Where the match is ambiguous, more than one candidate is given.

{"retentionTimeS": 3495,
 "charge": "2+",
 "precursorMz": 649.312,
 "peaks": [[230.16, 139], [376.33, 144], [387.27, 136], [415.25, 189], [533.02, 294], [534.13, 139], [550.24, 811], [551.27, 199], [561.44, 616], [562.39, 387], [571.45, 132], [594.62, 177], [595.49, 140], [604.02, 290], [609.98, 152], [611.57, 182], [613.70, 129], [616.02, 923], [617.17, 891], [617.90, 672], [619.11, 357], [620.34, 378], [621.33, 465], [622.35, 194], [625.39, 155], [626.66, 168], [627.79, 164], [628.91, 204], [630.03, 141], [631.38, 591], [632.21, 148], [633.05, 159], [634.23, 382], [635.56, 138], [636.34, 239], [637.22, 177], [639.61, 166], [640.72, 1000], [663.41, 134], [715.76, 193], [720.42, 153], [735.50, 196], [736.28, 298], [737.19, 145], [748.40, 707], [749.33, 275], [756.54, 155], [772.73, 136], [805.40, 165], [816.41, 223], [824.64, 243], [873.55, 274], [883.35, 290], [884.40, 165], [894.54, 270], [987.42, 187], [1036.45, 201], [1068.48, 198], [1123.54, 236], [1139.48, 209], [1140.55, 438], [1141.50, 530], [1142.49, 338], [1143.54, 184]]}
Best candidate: (+229.16)-GQFGEGC(+57.02)ASR
Reliability: 0.99
Modifications: a TMT 6/10/11-plex tag on the N-terminus and carbamidomethylation on C7
Explained intensity: 27%
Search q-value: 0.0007
Order not shown by the fragments: G1-Q2, G4-E5, C7-A8
Peak identities:
640.72  p-18^2+
550.24  y5
748.40  b5
736.28  y7
883.35  y8
749.33  b5 13C
1123.54  b9
1036.45  b8
551.27  y5 13C
415.25  b2
805.40  b6
884.40  y8 13C
720.42  a5
737.19  y7 13C
387.27  a2

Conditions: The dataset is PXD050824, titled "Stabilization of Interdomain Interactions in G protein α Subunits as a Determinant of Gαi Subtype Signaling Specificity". The sample was prepared from Homo sapiens. Digestion of the proteins employed trypsin. Acquisition: CID on Orbitrap Fusion. Fragment tolerance: 0.5 m/z.